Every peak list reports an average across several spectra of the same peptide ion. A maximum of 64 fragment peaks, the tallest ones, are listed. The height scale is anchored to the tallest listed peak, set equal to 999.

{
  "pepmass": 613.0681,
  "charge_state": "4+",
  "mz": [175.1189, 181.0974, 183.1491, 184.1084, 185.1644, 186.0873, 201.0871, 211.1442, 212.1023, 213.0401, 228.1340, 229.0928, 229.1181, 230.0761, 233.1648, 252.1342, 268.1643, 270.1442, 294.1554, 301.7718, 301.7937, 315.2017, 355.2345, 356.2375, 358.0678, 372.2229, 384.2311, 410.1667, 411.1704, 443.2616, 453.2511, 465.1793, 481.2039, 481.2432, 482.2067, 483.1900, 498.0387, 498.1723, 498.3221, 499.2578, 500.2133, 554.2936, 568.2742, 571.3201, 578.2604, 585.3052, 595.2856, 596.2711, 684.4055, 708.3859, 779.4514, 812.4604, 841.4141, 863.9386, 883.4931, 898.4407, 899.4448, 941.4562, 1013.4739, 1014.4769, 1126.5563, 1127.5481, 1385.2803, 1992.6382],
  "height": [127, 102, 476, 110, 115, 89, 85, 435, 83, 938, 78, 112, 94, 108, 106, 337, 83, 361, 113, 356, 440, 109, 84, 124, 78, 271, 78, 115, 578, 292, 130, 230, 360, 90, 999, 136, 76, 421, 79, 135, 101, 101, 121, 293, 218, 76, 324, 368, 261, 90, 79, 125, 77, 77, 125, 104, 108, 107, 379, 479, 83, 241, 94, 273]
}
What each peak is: {"315.20": "y3", "372.22": "y4", "443.26": "y5", "571.32": "y6", "684.41": "y7", "812.46": "y8", "883.49": "y9", "554.29": "y6-NH3", "899.44": "b9-H2O"}
Shortlist: {"QMAESGVTLHADAAALAQLQAGPAK": 0.90}
PTMs: none | Molecular formula: C104H173N31O35S | Calculated mass: 2448.2431 Da | Explained intensity: 13% | Protein's organism: Escherichia coli

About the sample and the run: The material is from Escherichia coli. Peptide fragmentation: HCD.